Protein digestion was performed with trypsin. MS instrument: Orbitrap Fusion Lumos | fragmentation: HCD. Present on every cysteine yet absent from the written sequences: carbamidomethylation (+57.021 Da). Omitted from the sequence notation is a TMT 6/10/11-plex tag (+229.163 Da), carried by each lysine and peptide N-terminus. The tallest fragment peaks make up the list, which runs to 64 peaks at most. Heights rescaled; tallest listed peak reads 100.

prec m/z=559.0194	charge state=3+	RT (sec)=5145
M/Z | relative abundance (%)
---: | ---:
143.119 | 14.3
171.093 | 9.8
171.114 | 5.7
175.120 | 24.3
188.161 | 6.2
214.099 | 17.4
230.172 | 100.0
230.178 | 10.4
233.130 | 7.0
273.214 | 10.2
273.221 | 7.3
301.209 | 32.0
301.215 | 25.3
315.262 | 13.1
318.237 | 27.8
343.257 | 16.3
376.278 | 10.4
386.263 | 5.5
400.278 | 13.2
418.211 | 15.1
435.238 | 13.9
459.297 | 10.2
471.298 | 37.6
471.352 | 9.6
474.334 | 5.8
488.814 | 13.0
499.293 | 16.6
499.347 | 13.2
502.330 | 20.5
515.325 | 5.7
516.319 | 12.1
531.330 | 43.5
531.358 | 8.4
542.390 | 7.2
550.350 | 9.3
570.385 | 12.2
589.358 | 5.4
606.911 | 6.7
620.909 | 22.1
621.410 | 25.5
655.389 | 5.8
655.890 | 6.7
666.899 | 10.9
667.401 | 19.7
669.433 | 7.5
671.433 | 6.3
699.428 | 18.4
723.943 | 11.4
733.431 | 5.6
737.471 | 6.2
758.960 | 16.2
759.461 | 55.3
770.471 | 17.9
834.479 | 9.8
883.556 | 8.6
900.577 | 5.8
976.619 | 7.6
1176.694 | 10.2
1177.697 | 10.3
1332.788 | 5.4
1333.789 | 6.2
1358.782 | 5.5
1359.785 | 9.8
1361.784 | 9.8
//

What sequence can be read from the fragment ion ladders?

The precursor sits at m/z 559.0194 with charge 3+, so the neutral mass is 1674.036 Da.

y series from the C-terminal end, starting value H2O + H+ (19.018):
y1 175.120: +156.102 = R
y3 435.238: +260.118 = possibly L/I + M(+15.99), or P + Y (order not shown)
y(n) 976.619: +541.381 = a stretch that the mass alone does not identify
y(n) 1176.694: +200.075 = possibly A + E (order not shown)
y(n) 1332.788: +156.094 = possibly R, or G + V (order not shown)
The whole peptide (MH+) lies 342.26 above the last y ion, matching L/I with the terminal +229.16

From the N-terminus, the b series, with one proton (1.007) as its origin:
b1 343.257: +342.250 = L/I with the terminal +229.16
b2 400.278: +57.021 = G
b3 499.347: +99.069 = V
b4 570.385: +71.038 = A
b5 699.428: +129.043 = E
b6 770.471: +71.043 = A
b7 883.556: +113.085 = L/I

From b 883.556, y 435.238 and the neutral mass: 357.26 = K(+229.16)

Sequence with mass gaps: LGVAEALK<260.118>R. L = Leu or Ile.

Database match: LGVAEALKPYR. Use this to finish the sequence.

260.118: PY, 260.116 by calculation
Total: 1674.023 Da calculated, 1674.036 Da from the precursor.

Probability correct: 99%
Labelled peaks:
175.12 y1
435.24 y3
976.62 y6
488.81 y6++
1176.69 y8
1332.79 y10
666.90 y10++
343.26 b1
400.28 b2
499.35 b3
570.39 b4
699.43 b5
770.47 b6
883.56 b7
620.91 b8++
669.43 b9++
418.21 y3-NH3
315.26 a1
471.35 a3
542.39 a4
671.43 a5
230.17 tag ion
621.41 b8++ 13C
1177.70 y8 13C
1333.79 y10 13C